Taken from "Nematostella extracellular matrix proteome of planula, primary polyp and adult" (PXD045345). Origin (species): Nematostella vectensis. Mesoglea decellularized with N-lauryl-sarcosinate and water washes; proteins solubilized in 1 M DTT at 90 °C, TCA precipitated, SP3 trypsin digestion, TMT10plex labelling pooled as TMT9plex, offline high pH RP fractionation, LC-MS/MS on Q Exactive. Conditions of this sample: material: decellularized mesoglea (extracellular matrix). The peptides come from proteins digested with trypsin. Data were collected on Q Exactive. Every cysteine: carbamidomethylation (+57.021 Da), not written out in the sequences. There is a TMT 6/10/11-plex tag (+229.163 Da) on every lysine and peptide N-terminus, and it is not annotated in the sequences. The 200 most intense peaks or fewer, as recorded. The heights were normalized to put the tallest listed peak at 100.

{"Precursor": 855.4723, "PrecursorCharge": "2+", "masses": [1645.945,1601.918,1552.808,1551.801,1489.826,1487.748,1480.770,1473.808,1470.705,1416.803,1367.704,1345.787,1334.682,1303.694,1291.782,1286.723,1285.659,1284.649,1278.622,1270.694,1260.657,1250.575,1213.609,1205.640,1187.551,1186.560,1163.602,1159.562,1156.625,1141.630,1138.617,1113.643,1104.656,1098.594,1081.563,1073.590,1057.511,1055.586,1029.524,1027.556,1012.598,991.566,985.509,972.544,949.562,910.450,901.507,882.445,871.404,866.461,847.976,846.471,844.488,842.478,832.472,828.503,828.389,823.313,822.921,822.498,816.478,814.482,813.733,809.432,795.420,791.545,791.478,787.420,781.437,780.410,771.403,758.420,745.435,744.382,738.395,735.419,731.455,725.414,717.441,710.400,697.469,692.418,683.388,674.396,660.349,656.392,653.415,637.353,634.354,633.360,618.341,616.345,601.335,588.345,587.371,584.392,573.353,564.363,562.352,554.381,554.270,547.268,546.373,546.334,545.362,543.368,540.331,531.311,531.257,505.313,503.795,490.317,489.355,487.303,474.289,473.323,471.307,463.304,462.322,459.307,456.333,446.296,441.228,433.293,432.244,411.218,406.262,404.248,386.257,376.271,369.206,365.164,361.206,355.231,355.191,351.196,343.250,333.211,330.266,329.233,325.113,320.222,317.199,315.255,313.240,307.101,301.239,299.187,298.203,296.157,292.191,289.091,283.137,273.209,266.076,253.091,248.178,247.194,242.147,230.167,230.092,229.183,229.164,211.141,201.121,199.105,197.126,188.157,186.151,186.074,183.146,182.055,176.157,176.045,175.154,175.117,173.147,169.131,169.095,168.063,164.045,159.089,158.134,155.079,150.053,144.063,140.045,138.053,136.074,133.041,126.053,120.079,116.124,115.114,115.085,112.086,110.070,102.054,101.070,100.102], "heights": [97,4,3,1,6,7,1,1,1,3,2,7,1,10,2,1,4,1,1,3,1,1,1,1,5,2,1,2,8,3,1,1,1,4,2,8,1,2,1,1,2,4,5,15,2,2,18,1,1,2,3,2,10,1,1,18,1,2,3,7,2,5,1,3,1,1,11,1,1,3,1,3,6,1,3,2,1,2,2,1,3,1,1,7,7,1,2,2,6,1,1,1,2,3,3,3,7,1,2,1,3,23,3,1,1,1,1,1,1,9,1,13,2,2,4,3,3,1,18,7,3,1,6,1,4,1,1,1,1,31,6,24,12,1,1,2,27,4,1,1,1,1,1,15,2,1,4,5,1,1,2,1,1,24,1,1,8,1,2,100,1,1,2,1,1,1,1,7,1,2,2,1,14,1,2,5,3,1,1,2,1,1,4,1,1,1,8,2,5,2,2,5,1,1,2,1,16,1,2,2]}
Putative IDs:
  LFM(+15.99)TAGPLEEK: high
Molecular formula: C72[13C]8H130N14[15N]2O22S
Calculated mass: 1708.9475 Da
Precursor error: -10.2 ppm
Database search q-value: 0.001
Residues the ladder does not order: P7-L8
Identified fragments:
376.27: y1
505.31: y2
634.35: y3
844.49: y5
901.51: y6
972.54: y7
1073.59: y8
343.25: b1
490.32: b2
637.35: b3
738.40: b4
809.43: b5
866.46: b6
487.30: y2-18
616.35: y3-18
1055.59: y8-18
1156.63: y9-64
1303.69: y10-64
573.35: b3-64
674.40: b4-64
745.44: b5-64
1141.63: b9-64
315.26: a1
462.32: a2
710.40: a4
781.44: a5
846.47: precursor-18^2
102.05: E immonium
120.08: F immonium
230.17: whole tag